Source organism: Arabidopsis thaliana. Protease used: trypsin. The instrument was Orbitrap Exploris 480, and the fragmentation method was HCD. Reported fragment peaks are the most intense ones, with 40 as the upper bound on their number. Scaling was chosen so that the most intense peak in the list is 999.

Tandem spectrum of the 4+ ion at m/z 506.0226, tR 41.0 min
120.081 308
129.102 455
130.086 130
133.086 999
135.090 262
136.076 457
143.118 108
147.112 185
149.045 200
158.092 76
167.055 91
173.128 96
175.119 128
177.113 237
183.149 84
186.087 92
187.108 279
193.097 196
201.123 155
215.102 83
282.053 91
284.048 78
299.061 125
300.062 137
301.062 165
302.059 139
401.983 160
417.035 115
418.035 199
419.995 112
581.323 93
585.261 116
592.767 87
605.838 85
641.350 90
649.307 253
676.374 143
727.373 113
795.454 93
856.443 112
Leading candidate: VNNAGVANALIQHEW[+3.9949]RPK 0.35
Explained peaks: 129.102: y1-H2O; 147.112: y1; 130.086: y1-NH3; 856.443: y6; 641.350: y10^2+; 605.838: y9^2+